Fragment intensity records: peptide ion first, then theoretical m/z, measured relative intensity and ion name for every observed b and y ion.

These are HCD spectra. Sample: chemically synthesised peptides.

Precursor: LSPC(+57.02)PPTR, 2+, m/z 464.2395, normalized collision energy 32
(175.119,3) (y(1))
(201.123,9) (b(2))
(235.640,6) (y(4)^2)
(315.655,6) (y(5)^2)
(364.181,40) (y(6)^2)
(373.219,4) (y(3))
(407.697,3) (y(7)^2)
(470.272,100) (y(4))
(630.303,20) (y(5))
(727.356,48) (y(6))
(814.388,4) (y(7))

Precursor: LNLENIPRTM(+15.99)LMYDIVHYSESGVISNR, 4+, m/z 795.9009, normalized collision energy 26
(175.119,9) (y(1))
(228.134,100) (b(2))
(341.218,20) (b(3))
(376.194,9) (y(3))
(470.261,11) (b(4))
(489.278,11) (y(4))
(526.298,2) (b(9)^2)
(584.304,6) (b(5))
(588.346,3) (y(5))
(624.802,31) (y(11)^2)
(645.368,8) (y(6))
(674.336,6) (y(12)^2)
(697.388,9) (b(6))
(730.878,12) (y(13)^2)
(732.400,12) (y(7))
(788.392,6) (y(14)^2)
(817.068,3) (b(20)^3)
(828.739,95) (y(21)^3)
(860.923,3) (b(14)^2)
(861.442,11) (y(8))
(865.086,3) (b(22)^3)
(866.433,22) (y(22)^3)
(869.923,11) (y(15)^2)
(904.448,66) (y(23)^3)
(917.466,2) (b(15)^2)
(935.444,8) (y(16)^2)
(947.462,68) (y(24)^3)
(948.474,92) (y(9))
(964.814,11) (b(25)^3)
(967.000,3) (b(16)^2)
(985.156,92) (y(25)^3)
(991.986,3) (y(17)^2)
(1002.828,3) (b(26)^3)
(1023.171,26) (y(26)^3)
(1035.529,5) (b(17)^2)
(1111.538,26) (y(10))
(1116.027,2) (y(19)^2)
(1160.577,2) (b(19)^2)
(1248.597,14) (y(11))
(1346.659,2) (b(23)^2)
(1347.665,5) (y(12))

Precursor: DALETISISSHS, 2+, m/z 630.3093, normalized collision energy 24
(106.050,10) (y(1))
(187.071,34) (b(2))
(243.109,5) (y(2))
(300.155,49) (b(3))
(330.141,8) (y(3))
(417.173,39) (y(4))
(429.198,32) (b(4))
(480.735,3) (y(9)^2)
(530.257,41) (y(5))
(537.277,23) (y(10)^2)
(572.796,3) (y(11)^2)
(577.788,11) (b(11)^2)
(617.289,100) (y(6))
(643.330,8) (b(6))
(730.373,46) (y(7))
(831.421,89) (y(8))
(960.463,63) (y(9))
(1073.547,10) (y(10))

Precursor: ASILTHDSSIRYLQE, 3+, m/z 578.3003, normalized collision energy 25
(148.060,59) (y(1))
(159.076,32) (b(2))
(272.160,9) (b(3))
(276.119,13) (y(2))
(385.245,5) (b(4))
(389.203,1) (y(3))
(486.292,1) (b(5))
(552.266,2) (y(4))
(591.317,11) (b(11)^2)
(623.351,2) (b(6))
(624.304,15) (y(10)^2)
(672.849,25) (b(12)^2)
(674.828,31) (y(11)^2)
(708.367,8) (y(5))
(729.391,86) (b(13)^2)
(731.370,55) (y(12)^2)
(787.912,60) (y(13)^2)
(793.420,100) (b(14)^2)
(821.452,4) (y(6))
(825.410,2) (b(8))
(831.428,30) (y(14)^2)
(908.484,2) (y(7))
(912.442,4) (b(9))
(995.516,3) (y(8))
(1110.543,4) (y(9))